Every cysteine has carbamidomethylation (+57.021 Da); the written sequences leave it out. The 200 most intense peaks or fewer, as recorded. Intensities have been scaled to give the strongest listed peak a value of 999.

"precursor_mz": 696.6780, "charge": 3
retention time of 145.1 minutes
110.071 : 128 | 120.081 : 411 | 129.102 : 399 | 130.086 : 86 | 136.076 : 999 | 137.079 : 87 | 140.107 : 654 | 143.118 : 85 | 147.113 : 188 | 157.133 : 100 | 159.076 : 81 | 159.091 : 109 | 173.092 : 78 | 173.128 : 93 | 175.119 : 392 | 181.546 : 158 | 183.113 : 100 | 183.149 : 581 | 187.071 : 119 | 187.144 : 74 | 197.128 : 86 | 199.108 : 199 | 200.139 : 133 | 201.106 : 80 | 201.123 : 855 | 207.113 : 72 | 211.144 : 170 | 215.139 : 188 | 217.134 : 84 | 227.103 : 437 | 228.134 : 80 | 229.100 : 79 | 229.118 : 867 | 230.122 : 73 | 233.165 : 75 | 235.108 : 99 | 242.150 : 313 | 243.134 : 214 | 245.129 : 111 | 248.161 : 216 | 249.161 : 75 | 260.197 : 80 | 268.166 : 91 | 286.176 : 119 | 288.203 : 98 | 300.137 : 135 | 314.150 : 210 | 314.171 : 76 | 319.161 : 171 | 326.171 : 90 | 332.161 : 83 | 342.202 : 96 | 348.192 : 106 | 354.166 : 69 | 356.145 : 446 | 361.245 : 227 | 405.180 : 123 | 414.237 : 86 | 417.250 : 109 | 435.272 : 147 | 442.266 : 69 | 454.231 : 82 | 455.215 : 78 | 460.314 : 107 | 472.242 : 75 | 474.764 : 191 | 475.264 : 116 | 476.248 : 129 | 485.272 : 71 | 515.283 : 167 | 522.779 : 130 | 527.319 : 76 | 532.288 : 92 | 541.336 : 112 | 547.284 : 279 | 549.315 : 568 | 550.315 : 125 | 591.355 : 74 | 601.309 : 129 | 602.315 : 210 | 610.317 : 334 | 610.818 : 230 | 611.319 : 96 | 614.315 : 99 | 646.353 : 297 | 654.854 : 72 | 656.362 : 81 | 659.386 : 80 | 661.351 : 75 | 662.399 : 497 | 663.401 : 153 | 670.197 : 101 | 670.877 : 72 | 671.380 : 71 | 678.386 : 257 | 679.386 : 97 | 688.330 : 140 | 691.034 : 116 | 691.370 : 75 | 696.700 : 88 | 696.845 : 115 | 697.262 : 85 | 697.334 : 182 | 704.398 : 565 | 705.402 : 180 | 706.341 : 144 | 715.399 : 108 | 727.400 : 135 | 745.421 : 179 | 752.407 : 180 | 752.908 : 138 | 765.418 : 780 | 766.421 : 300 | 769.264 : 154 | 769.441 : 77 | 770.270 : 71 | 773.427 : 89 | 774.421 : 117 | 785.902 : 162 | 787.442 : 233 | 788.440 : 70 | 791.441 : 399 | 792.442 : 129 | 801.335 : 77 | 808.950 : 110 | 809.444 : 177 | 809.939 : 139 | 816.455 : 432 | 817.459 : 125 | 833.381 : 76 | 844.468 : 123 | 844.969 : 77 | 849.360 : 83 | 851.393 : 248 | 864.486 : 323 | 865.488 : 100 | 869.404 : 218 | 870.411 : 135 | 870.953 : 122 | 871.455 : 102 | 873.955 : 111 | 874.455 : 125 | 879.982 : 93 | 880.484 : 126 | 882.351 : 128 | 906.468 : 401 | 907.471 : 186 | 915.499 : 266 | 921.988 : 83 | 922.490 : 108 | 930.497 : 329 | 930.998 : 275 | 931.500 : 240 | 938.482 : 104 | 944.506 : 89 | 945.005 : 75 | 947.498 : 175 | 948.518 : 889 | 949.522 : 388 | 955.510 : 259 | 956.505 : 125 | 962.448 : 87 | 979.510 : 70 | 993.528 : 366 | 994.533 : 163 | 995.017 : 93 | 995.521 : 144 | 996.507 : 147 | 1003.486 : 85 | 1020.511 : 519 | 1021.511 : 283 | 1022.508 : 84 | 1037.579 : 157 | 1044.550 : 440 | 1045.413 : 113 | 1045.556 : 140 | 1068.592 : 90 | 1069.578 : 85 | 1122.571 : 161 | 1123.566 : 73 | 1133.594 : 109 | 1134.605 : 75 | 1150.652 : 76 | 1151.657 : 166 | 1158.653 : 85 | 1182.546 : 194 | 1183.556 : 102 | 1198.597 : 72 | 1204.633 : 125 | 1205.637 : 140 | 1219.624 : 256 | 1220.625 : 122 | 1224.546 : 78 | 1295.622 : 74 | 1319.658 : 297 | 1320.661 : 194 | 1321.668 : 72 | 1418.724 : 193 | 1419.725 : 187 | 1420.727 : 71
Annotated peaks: y1 (147.113); y2 (248.161); y3 (361.245); y4 (460.314); y5 (591.355); y6 (678.386); y7 (765.418); y8 (864.486); y9 (993.528); y10 (1122.571); y11 (1219.624); y11 2+ (610.317); b2 (187.071); b4 (472.242); b6 (706.341); b7 (869.404); b10 (1224.546); y1-H2O (129.102); y1-NH3 (130.086); y11-H2O 2+ (601.309); b4-H2O (454.231); b4-NH3 (455.215); b6-H2O (688.330); b7-H2O (851.393); b17-H2O 2+ (962.448); a2 (159.076); int. PEE (356.145); int. VSSM (405.180); imm. F (120.081); imm. Y (136.076); imm. Y iso1 (137.079); y2 iso1 (249.161); y11 2+ iso1 (610.818); y11 2+ iso2 (611.319); y6 iso1 (679.386); y7 iso1 (766.421); y8 iso1 (865.488); b7 iso1 (870.411); y9 iso1 (994.533); y10 iso1 (1123.566); y11 iso1 (1220.625)
Assignment: GETK[Propionyl]SFYPEEVSSMVLTK
Estimated confidence: 0.85
Molecular formula: C93H146N20O32S | Monoisotopic mass: 2087.0133 Da | Bonds covered: 14 of 17 | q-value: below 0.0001 | From protein: Heat shock cognate 71 kDa protein (HSPA8, P11142) | Measured neutral mass: 2087.012 Da | Order not fixed by the main ion series: G1-E2, T3-K4, S5-F6

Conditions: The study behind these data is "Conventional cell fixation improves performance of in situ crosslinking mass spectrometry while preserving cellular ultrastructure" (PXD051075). The study covers Escherichia coli and Homo sapiens. Sample conditions: strain: A549; material: cells; treatment: 4% formaldehyde fixation; dose: 1 mM labeling reagent; time: 30 min labeling; medium: Ham's F-12K with 10% FBS. Enzyme: trypsin. Recorded with HCD fragmentation (instrument: Orbitrap Eclipse).